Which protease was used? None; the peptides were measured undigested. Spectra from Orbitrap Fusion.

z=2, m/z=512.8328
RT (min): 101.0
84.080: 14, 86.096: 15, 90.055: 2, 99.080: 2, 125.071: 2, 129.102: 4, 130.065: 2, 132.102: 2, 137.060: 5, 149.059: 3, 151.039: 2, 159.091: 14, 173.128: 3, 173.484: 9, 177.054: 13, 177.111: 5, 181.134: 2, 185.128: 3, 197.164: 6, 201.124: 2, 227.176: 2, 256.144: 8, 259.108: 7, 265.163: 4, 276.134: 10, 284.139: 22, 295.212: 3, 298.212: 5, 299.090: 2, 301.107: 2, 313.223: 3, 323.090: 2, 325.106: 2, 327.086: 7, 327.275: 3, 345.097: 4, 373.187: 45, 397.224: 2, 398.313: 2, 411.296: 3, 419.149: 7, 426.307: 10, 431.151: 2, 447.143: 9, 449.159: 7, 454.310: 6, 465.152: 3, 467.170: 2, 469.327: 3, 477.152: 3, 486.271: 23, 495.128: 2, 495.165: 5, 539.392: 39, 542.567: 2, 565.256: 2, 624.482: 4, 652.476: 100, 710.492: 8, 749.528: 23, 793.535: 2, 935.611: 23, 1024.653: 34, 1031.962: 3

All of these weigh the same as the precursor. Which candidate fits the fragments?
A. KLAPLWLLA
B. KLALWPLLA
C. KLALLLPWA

The answer is C.

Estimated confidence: 99%
Peak labels:
652.476 → b6
373.187 → y3
539.392 → b5
1024.653 → precursor
935.611 → b8
749.528 → b7
486.271 → y4
284.139 → PW internal
86.096 → imm(L/I)
84.080 → imm(K-NH3)
159.091 → imm(W)
426.307 → b4
276.134 → y2
256.144 → PW-CO internal
298.212 → LAL internal
624.482 → a6
411.296 → LALL internal
295.212 → b3-H2O
313.223 → b3
185.128 → LA internal
90.055 → y1
398.313 → a4
397.224 → LPW internal
227.176 → LL internal